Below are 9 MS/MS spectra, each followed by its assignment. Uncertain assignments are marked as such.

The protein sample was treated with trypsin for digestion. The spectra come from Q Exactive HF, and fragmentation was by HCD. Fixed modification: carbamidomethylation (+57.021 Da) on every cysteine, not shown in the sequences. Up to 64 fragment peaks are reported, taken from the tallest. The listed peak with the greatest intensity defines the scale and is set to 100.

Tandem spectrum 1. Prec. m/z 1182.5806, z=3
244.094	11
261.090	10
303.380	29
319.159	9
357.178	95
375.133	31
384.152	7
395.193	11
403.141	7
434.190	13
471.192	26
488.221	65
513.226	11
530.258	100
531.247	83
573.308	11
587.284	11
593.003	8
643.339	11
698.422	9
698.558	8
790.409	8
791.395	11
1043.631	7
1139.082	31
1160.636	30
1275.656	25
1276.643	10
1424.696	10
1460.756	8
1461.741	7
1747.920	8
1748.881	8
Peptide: LNEMIVYSFGDPSNNFKEGKN[+0.9840]GLSIFLPNGDK
Match confidence: 90%
Modifications: deamidation on N21
Calculated mass: 3544.7184 Da
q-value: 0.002
Measured neutral mass: 3544.720 Da
Peaks accounted for: y3+ = 319.159, y5+ = 530.258, y6+ = 643.339, y7+ = 790.409, y11+ = 1160.636, y12+ = 1275.656, y14+ = 1460.756, y21++ = 1139.082, b3+ = 357.178, b4+ = 488.221, y5-NH3+ = 513.226, b4-NH3+ = 471.192, int. NE = 244.094, int. EM = 261.090, int. NEM = 375.133, int. PNGD = 384.152

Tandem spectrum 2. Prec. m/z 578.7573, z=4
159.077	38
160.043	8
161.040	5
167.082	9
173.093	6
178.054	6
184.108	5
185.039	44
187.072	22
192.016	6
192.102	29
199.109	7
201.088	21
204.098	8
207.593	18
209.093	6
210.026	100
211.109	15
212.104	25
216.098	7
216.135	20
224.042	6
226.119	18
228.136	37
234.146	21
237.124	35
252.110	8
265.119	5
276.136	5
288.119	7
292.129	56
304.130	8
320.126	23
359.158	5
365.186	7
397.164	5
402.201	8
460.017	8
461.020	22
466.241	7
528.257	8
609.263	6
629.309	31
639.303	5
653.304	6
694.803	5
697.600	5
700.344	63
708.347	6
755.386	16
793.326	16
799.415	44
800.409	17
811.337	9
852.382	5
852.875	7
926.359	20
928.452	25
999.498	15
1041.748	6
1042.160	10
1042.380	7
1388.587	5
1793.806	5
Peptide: GTYTGETSKGEFKDW[+15.9949]DEMSK
Match confidence: 35%
Measured neutral mass: 2311.000 Da
Peaks accounted for: y2+ = 234.146, y3+ = 365.186, y6+ = 811.337, y7+ = 926.359, b2+ = 159.077, b6+ = 609.263, b15++ = 852.382, y2-H2O+ = 216.135, y6-H2O+ = 793.326, y6-H2O++ = 397.164, b3-H2O+ = 304.130

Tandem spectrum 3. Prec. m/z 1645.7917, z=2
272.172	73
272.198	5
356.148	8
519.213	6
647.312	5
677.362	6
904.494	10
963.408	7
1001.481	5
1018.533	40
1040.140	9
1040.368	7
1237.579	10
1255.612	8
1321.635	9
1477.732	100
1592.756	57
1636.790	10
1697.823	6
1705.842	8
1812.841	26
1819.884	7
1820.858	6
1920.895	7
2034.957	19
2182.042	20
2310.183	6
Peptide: IFNSPEEYKFNTNIN[+0.9840]GVSTDNGGLYIEPR via the M+1 peak
Match confidence: 90%
Modifications: deamidation on N15
Calculated mass: 3288.5575 Da
Measured neutral mass: 3289.569 Da (M+1 peak)
Peaks accounted for: y2+ = 272.172, y5+ = 677.362, y8+ = 904.494, y9+ = 1018.533, y12+ = 1321.635, y14+ = 1477.732, y15+ = 1592.756, y16+ = 1705.842, y17+ = 1819.884, y19+ = 2034.957, y20+ = 2182.042, b10+ = 1255.612, b14+ = 1697.823, b15+ = 1812.841, b8-NH3+ = 963.408, b10-H2O+ = 1237.579, prec-NH3++ = 1636.790, int. PEE = 356.148, int. PEEY = 519.213

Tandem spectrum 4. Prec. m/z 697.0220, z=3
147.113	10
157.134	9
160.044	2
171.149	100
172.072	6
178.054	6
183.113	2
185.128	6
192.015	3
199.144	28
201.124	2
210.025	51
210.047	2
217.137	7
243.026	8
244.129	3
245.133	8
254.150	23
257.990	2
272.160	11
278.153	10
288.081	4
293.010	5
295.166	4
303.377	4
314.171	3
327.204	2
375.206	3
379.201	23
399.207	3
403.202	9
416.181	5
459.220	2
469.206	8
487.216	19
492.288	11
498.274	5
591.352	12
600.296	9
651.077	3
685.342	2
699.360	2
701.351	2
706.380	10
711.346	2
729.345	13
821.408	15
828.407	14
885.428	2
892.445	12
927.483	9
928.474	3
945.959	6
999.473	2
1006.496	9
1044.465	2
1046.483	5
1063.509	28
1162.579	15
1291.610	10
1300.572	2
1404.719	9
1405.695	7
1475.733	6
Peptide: VVGN[+0.9840]DKALEVGNADDVLTMK
Match confidence: 85%
Modifications: deamidation on N4
Calculated mass: 2088.0409 Da
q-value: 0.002
Measured neutral mass: 2088.044 Da
Peaks accounted for: y1+ = 147.113, y2+ = 278.153, y3+ = 379.201, y4+ = 492.288, y5+ = 591.352, y6+ = 706.380, y7+ = 821.408, y8+ = 892.445, y9+ = 1006.496, y10+ = 1063.509, y11+ = 1162.579, y12+ = 1291.610, y14+ = 1475.733, y18++ = 945.959, b2+ = 199.144, b9+ = 927.483, y10-NH3+ = 1046.483, a2+ = 171.149, int. AL-CO = 157.134, int. GN = 172.072, int. AL = 185.128, int. DK = 244.129, int. GN[+0.9840]D = 288.081, int. ALE = 314.171, int. GN[+0.9840]DK = 416.181

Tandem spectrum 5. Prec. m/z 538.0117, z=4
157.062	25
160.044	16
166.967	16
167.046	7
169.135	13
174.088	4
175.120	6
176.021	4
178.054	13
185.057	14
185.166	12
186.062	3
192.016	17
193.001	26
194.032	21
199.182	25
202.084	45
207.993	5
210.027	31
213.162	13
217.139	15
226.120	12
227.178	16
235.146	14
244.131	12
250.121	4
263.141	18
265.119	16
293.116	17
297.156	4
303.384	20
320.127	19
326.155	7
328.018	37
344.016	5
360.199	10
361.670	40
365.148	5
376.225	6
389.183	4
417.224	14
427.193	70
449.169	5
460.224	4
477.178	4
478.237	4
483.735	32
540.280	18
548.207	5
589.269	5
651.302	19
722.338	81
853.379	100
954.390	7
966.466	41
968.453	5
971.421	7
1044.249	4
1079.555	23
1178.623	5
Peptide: SNYEADKYVLIMAN[-17.0265]HGGGAR
Match confidence: 75%
Measured neutral mass: 2148.018 Da
Peaks accounted for: y1+ = 175.120, y4+ = 360.199, y5+ = 417.224, y7+ = 651.302, y7++ = 326.155, y8+ = 722.338, y8++ = 361.670, y9+ = 853.379, y9++ = 427.193, y10+ = 966.466, y10++ = 483.735, y11+ = 1079.555, y11++ = 540.280, y12+ = 1178.623, b2+ = 202.084, b3+ = 365.148, b8+ = 971.421, b2-NH3+ = 185.057, b5-NH3+ = 548.207, b8-NH3+ = 954.390, a2+ = 174.088, int. VL-CO = 185.166, int. LI-CO = 199.182, int. VL = 213.162, int. LI = 227.178, int. YV-CO = 235.146, int. DK = 244.131, int. YV = 263.141, int. YE-CO = 265.119, int. YE = 293.116, int. YVL = 376.225, b2-NH3+ iso1 = 186.062

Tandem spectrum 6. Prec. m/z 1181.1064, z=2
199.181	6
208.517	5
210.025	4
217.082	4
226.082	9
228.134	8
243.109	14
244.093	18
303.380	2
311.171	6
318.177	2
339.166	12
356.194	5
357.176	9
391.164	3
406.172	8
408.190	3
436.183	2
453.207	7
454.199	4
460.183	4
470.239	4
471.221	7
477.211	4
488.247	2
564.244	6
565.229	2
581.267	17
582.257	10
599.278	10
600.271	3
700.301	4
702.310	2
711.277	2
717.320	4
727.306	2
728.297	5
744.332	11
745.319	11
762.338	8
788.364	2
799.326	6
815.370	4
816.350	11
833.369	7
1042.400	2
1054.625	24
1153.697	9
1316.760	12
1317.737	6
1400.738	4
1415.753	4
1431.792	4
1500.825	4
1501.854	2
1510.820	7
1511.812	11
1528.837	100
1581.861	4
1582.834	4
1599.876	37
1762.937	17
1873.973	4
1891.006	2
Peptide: ENLNQYAPDYVKGT[-18.0106]AVNELIK
Match confidence: 55%
Alternative assignments: ENLNQYAPDYVKGTAVNE[-18.0106]LIK 25%
Positional isomers that this scan does not fully resolve.
Measured neutral mass: 2360.198 Da
Peaks accounted for, taking the likeliest candidate: y10+ = 1054.625, y11+ = 1153.697, y12+ = 1316.760, y13+ = 1431.792, y14+ = 1528.837, y15+ = 1599.876, y16+ = 1762.937, y17+ = 1891.006, b2+ = 244.093, b3+ = 357.176, b4+ = 471.221, b5+ = 599.278, b6+ = 762.338, b7+ = 833.369, b14++ = 788.364, y14-H2O+ = 1510.820, y14-NH3+ = 1511.812, y15-H2O+ = 1581.861, y15-NH3+ = 1582.834, y17-NH3+ = 1873.973, b2-H2O+ = 226.082, b3-H2O+ = 339.166, b4-H2O+ = 453.207, b4-NH3+ = 454.199, b5-H2O+ = 581.267, b5-NH3+ = 582.257, b6-H2O+ = 744.332, b6-NH3+ = 745.319, b7-H2O+ = 815.370, b7-NH3+ = 816.350, int. NL = 228.134, int. NQ = 243.109, int. GT[-18.0106]AV = 311.171, int. LNQ = 356.194, int. NQY = 406.172, int. NLNQ = 470.239, int. NQYA = 477.211

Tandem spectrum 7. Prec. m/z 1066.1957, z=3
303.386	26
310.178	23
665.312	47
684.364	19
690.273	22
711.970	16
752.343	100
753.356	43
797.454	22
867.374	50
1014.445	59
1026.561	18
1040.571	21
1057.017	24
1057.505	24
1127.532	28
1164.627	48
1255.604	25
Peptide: VVGNDKALEVGNADDVLTMKIFN[+0.9840]SPEEYK
Match confidence: 90%
Modifications: deamidation on N23
Calculated mass: 3195.5646 Da
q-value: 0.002
Measured neutral mass: 3195.565 Da
Peaks accounted for: y2+ = 310.178, y5+ = 665.312, y6+ = 752.343, y7+ = 867.374, y8+ = 1014.445, y9+ = 1127.532, y10+ = 1255.604, b7+ = 684.364, b8+ = 797.454

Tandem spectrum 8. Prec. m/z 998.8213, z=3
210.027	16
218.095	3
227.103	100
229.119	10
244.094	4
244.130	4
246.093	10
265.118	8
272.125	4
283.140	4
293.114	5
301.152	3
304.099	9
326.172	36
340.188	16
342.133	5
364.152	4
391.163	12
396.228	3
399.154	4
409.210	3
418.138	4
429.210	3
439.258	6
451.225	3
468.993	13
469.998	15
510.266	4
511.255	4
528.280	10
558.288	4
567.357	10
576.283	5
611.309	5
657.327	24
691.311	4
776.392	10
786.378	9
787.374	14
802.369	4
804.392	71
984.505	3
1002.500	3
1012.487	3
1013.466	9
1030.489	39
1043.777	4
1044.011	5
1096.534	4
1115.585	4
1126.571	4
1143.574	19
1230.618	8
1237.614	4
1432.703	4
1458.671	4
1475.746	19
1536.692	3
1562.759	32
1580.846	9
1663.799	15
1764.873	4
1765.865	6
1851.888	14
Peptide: no confident match
Measured neutral mass: 2993.442 Da

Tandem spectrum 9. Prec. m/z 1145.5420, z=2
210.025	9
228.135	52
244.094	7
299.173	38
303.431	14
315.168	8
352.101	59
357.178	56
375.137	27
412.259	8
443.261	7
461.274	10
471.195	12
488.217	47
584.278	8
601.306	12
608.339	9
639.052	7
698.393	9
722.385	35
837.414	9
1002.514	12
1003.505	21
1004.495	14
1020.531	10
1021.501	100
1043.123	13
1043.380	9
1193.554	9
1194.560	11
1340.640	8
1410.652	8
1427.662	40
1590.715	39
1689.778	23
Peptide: LNEMIVYSFGDPSN[+0.9840]NFKEGK
Match confidence: 95%
Modifications: deamidation on N14
Calculated mass: 2289.0623 Da
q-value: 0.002
Measured neutral mass: 2289.069 Da
Peaks accounted for: y4+ = 461.274, y5+ = 608.339, y6+ = 722.385, y7+ = 837.414, y9+ = 1021.501, y11+ = 1193.554, y13+ = 1427.662, y14+ = 1590.715, y15+ = 1689.778, b2+ = 228.135, b3+ = 357.178, b4+ = 488.217, b5+ = 601.306, y3-H2O+ = 315.168, y4-H2O+ = 443.261, y9-H2O+ = 1003.505, b4-NH3+ = 471.195, b5-NH3+ = 584.278, int. NE = 244.094, int. NEM = 375.137, y11+ iso1 = 1194.560